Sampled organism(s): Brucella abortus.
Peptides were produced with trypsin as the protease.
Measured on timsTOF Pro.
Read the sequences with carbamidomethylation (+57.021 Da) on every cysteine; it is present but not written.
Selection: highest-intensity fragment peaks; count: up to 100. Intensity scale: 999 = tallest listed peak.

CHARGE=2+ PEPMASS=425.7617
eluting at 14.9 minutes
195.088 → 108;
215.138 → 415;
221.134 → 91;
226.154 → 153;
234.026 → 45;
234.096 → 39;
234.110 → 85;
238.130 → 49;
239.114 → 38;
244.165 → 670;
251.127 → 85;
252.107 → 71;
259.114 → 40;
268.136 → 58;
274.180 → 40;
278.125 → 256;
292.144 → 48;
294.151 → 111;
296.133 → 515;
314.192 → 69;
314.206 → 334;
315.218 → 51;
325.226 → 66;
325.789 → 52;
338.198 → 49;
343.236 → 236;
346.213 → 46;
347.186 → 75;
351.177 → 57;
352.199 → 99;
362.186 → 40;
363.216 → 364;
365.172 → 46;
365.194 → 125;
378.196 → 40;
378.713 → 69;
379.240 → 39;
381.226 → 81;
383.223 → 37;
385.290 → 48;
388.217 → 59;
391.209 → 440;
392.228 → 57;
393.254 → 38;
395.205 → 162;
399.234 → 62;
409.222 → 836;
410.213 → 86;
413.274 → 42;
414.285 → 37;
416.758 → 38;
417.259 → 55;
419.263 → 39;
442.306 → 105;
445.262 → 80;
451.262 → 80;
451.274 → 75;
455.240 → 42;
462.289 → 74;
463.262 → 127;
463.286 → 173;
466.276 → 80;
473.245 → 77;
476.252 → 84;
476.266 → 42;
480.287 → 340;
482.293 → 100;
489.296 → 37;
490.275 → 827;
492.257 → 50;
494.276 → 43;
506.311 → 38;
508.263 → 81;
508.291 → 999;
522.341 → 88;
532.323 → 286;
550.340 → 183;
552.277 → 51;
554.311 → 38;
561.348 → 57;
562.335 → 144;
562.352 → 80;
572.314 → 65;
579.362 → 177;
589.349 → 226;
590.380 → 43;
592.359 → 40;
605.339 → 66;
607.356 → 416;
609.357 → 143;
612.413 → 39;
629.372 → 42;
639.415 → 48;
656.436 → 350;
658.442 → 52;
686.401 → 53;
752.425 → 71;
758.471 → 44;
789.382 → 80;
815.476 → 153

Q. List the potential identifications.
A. GHTLVVPK (confidence 99%)

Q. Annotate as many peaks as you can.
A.
* 195.088 = b2
* 215.138 = int. TL
* 226.154 = y2-H2O
* 239.114 = int. HT
* 244.165 = y2
* 268.136 = a3
* 278.125 = b3-H2O
* 296.133 = b3
* 314.206 = int. TLV
* 325.226 = y3-H2O
* 343.236 = y3
* 352.199 = int. HTL
* 381.226 = a4
* 391.209 = b4-H2O
* 409.222 = b4
* 416.758 = parent-H2O 2+
* 442.306 = y4
* 490.275 = b5-H2O
* 508.291 = b5
* 579.362 = a6
* 589.349 = b6-H2O
* 607.356 = b6
* 639.415 = y6-NH3
* 656.436 = y6
* 686.401 = b7-H2O

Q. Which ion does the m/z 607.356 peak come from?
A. The peak at m/z 607.356 is b6: the first 6 residues (GHTLVV), charge 1+.

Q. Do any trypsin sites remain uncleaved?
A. No, none.

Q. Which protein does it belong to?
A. HIT family protein (BruAb1_1174, Q57CX1), residues 42 to 49.